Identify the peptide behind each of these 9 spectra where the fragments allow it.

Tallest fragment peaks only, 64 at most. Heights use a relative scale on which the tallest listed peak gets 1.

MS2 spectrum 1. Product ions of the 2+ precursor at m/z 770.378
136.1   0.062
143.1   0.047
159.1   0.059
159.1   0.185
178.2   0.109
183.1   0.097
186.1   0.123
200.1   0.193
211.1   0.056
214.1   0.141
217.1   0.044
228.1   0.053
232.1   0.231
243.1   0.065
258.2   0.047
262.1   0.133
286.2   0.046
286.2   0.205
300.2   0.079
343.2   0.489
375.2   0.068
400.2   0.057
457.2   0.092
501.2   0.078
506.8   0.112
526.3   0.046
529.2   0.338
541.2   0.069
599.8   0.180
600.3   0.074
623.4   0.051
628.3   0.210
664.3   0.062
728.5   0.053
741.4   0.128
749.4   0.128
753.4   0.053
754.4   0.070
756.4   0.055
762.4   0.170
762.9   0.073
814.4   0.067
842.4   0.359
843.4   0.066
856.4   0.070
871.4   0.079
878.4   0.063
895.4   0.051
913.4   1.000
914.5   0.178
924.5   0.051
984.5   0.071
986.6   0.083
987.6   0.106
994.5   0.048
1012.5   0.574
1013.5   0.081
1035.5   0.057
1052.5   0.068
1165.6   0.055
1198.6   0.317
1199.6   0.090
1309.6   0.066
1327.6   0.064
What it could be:
- NKVIQFS[+79.9663]NPGLN[+0.9840]K | near certain, 99%
Labelled peaks: [(243.1, "b_2"), (262.1, "y_2"), (375.2, "y_3"), (400.2, "b_7-H3PO4^2"), (457.2, "b_8-H3PO4^2"), (529.2, "y_5"), (599.8, "y_10^2"), (664.3, "y_12-H3PO4^2"), (762.4, "precursor-NH3^2"), (913.4, "b_8-H3PO4"), (914.5, "b_8-H3PO4 13C"), (987.6, "y_9-H3PO4"), (994.5, "b_8-NH3"), (1165.6, "b_10"), (1198.6, "y_10"), (1327.6, "y_12-H3PO4")]

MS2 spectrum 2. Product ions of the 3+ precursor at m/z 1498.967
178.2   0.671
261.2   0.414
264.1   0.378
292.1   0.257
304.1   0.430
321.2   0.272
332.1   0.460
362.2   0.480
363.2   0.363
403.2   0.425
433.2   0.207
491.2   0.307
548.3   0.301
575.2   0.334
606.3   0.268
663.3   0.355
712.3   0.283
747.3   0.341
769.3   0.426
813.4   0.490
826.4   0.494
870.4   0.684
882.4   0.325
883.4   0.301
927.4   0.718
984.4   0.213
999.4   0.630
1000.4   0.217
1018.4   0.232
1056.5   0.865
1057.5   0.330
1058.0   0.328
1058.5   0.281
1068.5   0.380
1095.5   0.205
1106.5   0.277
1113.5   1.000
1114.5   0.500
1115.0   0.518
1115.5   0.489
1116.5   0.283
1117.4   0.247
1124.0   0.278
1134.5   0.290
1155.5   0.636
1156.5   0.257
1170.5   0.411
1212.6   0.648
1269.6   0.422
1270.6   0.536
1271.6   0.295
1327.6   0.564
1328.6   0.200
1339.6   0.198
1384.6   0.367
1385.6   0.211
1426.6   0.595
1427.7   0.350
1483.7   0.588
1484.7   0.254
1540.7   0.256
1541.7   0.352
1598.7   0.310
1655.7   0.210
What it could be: no peptide assigned

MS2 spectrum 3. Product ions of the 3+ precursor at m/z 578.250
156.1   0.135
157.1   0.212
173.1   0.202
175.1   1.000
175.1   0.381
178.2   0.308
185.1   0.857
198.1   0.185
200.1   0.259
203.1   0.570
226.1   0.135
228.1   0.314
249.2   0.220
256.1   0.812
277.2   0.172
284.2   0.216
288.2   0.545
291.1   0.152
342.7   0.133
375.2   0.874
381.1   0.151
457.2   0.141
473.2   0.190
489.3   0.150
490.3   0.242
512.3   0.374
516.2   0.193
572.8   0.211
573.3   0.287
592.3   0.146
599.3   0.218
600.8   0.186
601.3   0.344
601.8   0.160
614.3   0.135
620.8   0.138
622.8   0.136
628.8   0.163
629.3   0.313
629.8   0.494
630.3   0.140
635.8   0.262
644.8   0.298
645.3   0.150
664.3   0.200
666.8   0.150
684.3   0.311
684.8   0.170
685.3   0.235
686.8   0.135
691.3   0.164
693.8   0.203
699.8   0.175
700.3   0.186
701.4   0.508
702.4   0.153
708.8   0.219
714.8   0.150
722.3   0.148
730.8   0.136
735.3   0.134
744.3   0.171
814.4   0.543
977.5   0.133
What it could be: not identified

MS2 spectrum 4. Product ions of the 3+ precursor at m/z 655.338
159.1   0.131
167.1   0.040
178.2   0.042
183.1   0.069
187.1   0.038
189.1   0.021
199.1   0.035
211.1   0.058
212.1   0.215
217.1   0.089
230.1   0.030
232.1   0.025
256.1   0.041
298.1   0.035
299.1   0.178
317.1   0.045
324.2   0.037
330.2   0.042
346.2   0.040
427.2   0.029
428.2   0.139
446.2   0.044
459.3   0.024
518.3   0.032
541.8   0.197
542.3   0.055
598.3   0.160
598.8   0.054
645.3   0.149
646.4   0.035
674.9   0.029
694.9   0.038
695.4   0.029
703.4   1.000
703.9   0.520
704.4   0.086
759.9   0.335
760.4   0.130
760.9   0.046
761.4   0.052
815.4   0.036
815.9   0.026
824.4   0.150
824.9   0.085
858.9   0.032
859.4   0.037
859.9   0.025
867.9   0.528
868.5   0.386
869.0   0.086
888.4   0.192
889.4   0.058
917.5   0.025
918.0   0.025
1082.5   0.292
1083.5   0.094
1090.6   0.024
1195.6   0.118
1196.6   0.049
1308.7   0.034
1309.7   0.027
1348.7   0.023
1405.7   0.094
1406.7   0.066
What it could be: no reliable match

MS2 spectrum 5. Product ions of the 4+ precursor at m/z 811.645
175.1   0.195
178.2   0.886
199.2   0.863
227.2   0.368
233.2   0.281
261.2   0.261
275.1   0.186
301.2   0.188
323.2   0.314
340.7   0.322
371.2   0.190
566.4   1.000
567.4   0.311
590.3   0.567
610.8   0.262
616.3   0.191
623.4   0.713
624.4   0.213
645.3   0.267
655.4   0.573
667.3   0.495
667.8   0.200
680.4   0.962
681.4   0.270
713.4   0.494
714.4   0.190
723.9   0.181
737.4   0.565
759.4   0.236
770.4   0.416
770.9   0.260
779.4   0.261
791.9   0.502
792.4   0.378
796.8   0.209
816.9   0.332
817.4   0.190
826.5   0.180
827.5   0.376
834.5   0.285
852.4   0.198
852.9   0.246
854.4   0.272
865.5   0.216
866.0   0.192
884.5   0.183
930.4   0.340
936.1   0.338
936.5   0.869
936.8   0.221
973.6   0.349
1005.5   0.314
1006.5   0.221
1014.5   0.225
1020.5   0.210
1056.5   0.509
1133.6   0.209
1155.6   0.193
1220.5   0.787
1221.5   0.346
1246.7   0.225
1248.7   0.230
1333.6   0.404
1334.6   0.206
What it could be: none found

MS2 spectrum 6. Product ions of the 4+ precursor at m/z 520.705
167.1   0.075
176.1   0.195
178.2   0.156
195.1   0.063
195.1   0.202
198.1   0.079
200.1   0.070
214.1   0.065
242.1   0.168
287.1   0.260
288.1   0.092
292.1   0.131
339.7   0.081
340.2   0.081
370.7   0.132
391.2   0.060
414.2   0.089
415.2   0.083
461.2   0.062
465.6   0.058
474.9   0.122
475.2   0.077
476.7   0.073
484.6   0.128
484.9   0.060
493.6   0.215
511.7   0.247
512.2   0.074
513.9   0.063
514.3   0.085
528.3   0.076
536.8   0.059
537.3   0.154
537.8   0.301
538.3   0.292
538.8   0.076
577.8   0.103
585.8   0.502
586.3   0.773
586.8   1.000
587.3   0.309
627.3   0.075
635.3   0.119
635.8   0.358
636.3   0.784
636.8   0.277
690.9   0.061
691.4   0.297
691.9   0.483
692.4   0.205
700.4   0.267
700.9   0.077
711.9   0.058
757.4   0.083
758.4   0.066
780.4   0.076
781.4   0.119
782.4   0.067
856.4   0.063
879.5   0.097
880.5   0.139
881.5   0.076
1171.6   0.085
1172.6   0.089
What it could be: none found

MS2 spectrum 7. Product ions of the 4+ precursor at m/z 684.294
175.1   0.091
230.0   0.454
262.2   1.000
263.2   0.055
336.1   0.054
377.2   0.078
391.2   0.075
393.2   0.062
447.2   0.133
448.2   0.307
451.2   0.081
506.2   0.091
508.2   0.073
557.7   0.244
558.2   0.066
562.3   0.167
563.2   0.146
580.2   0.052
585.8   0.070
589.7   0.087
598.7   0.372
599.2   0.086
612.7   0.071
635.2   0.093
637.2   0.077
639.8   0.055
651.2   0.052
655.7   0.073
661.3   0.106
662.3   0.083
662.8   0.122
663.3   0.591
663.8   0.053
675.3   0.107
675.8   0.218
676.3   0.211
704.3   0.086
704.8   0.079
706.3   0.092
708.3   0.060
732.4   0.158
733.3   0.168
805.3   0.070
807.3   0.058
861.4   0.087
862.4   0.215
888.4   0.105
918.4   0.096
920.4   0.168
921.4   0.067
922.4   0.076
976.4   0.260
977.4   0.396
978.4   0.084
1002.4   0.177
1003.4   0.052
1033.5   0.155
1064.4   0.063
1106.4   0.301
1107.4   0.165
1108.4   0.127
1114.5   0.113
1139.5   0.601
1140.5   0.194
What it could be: unassigned

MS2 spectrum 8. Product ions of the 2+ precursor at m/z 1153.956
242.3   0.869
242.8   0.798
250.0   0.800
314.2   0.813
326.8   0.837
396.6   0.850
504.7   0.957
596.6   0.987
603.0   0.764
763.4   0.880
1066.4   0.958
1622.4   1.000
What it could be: no confident match

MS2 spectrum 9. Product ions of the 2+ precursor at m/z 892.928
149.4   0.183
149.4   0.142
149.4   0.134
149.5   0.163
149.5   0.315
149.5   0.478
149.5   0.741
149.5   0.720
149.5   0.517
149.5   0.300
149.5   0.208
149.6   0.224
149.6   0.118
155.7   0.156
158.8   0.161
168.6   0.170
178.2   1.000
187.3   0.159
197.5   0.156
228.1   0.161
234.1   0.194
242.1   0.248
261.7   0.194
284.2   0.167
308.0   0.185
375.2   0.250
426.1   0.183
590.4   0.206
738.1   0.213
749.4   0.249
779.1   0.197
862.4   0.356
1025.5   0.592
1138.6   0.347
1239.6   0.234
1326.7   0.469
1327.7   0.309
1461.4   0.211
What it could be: none found

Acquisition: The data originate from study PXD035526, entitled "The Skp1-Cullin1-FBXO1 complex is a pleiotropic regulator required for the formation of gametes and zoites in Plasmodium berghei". The sample analysed here came from Plasmodium berghei anka. Fragment tolerance: 0.5 m/z.